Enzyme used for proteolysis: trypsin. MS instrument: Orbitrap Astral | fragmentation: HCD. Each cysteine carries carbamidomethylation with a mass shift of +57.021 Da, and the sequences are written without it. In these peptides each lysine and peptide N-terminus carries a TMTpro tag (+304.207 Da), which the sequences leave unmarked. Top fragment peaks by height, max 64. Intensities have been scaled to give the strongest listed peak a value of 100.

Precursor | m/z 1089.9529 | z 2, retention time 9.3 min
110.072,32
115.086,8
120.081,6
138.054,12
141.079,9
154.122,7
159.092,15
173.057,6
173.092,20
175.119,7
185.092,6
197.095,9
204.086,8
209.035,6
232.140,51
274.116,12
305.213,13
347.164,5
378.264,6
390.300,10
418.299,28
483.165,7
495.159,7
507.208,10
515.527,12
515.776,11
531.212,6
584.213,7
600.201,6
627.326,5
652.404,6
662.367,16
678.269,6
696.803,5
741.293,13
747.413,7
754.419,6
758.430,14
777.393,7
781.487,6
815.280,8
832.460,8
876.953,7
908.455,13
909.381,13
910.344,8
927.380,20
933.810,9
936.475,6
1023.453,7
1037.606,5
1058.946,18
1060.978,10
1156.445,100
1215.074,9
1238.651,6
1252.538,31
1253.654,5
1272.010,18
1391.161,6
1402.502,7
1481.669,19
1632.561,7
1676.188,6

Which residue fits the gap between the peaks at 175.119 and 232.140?
The interval measures 57.021 and matches glycine (G), residue mass 57.021.

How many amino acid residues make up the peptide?
Residue count: 16.

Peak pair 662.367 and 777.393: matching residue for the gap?
That is a gap of 115.026, so it matches aspartate (D) (residue mass 115.027).

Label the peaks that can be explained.
y1 (175.12) | y2 (232.14) | y3 (347.16) | y6 (741.29) | y7 (927.38) | y10 (1156.45) | y12 (1402.50) | y14 (1632.56) | b1 (418.30) | b3 (662.37) | b4 (777.39) | b6 (1023.45) | b9 (1252.54) | y7-H2O (909.38) | y7-NH3 (910.34) | a1 (390.30) | internal DG (173.06) | internal WS (274.12) | F immonium (120.08) | W immonium (159.09) | cleaved tag (305.21)

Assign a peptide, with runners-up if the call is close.
IEDDMDGGDWSFCDGR, probability 0.99

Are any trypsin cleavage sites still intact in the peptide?
Zero.

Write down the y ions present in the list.
y1, y2, y3, y6, y7, y10, y12 and y14.

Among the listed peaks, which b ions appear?
b1, b3, b4, b6 and b9.

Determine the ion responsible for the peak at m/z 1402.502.
Ion: y12. m/z: 1402.502. Corresponds to the last 12 residues (MDGGDWSFCDGR), charge 1+.